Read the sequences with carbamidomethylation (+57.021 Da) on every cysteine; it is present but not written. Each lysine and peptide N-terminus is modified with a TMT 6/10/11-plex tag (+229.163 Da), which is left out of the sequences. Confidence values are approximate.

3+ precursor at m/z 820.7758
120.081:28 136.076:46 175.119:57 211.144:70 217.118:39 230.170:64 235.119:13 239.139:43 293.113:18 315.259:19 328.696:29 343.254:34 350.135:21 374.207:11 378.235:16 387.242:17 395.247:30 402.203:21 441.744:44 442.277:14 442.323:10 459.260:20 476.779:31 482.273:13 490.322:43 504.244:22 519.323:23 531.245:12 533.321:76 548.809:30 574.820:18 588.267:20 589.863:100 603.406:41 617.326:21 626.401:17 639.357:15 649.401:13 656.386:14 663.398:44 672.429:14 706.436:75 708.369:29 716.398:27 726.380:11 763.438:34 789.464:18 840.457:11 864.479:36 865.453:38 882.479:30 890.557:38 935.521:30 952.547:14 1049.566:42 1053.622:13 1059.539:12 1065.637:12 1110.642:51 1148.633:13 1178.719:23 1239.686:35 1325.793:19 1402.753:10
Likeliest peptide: LFICTANVTDTIPEPLRDR
How sure: 99%
Modified residues: only the fixed ones; Elemental formula: C105[13C]4H179N28[15N]O33S; Monoisotopic mass: 2459.3045 Da; Mass error: +0.4 ppm; Share of listed intensity explained: 38%; Bonds covered: 12 of 18; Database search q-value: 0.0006; Protein match: Lon protease homolog, mitochondrial (LONP1, P36776); Position in protein: 634-652; Observed mass: 2459.306 Da; Order taken from the database: T9-D10, T11-I12, P13-E14, P15-D18
Annotated peaks: F immonium 120.081, y1 175.119, intact tag 230.170, a1 315.259, y5 2+ 328.696, b1 343.254, y7 2+ 441.744, int. PLRD 482.273, b2 490.322, y9 2+ 548.809, b3 603.406, y5-NH3 639.357, y5 656.386, int. PEPLRD 708.369, b4 763.438, b5 864.479, y7-NH3 865.453, y7 882.479, b6 935.521, b7 1049.566, y18 2+ 1059.539, b8 1148.633

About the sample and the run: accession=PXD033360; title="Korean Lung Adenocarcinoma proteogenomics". The sample was taken from Homo sapiens. Conditions of this sample: material: lung tissue; clinical group: never-smoker lung adenocarcinoma without EGFR or ALK alteration; extract: tryptic peptides, high-pH reversed-phase fraction, global proteome; fraction: 12. Protease: trypsin. MS instrument: Q Exactive | fragmentation: HCD.